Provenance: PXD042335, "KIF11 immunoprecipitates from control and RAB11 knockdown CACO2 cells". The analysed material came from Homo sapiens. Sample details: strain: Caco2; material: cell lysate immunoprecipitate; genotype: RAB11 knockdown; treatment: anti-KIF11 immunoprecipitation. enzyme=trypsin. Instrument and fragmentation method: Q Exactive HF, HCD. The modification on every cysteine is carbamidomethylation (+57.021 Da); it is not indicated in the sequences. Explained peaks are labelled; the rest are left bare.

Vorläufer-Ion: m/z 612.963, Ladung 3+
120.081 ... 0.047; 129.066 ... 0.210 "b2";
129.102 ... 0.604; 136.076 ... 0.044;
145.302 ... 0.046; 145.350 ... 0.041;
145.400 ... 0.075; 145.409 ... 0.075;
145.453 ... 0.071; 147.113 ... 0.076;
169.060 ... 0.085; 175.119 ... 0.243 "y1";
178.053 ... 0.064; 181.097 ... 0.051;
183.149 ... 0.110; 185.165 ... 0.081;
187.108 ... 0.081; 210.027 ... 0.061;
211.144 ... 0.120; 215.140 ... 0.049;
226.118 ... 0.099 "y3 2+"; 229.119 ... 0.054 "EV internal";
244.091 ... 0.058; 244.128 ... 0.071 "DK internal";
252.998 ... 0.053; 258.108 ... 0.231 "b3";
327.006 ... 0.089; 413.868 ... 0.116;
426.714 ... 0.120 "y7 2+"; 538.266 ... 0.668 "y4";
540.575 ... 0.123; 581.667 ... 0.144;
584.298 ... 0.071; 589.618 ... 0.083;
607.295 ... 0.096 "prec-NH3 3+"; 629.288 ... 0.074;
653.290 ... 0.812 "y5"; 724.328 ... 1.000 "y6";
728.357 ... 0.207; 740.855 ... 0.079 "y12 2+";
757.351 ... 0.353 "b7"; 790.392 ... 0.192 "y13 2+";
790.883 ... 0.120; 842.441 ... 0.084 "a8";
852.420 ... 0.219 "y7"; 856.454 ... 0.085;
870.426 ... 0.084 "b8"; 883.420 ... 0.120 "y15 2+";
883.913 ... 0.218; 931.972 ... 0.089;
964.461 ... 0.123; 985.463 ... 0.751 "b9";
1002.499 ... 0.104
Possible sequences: {"AGEVERDLDKADSM[Dioxidation]IR": "85%"}
Modified residues: dioxidation on M14; Cleavages seen: 12 of 15; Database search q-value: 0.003; Source protein: Plectin (PLEC, Q15149); Location: 572-587; Precursor neutral mass: 1835.867 Da; Order not fixed by the main ion series: E5-D7, M14-I15